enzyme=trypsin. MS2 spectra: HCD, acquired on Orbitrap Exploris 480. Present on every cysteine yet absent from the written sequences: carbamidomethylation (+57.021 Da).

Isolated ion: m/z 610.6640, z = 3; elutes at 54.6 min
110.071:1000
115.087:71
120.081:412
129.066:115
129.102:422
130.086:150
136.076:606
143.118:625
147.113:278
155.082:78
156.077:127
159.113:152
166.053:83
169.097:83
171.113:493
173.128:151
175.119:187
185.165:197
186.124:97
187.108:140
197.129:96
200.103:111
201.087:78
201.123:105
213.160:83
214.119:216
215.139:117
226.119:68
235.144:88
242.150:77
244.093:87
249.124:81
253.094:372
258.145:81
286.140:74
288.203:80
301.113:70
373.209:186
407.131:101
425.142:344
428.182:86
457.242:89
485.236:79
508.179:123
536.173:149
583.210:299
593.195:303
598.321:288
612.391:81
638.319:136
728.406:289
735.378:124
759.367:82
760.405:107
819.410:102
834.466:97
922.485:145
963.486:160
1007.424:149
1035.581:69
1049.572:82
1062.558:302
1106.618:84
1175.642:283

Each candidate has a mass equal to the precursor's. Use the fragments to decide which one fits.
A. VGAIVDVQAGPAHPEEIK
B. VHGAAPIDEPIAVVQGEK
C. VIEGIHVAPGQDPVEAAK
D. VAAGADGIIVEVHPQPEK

D, VAAGADGIIVEVHPQPEK. Matched b and y ion counts: 1 for A, 1 for B, 2 for C and 11 for D.

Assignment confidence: very strong, 99%
Fragment ions: imm H = 110.07, y1-18 = 129.10, y1-17 = 130.09, a2 = 143.12, y1 = 147.11, b2 = 171.11, y3^2 = 187.11, internal AAG = 200.10, b3 = 242.15, internal GAD = 244.09, y2-18 = 258.15, internal DGI = 286.14, internal GADG = 301.11, y3 = 373.21, a6 = 457.24, b6 = 485.24, y5 = 598.32, y6 = 735.38, y8 = 963.49, y9 = 1062.56, y10 = 1175.64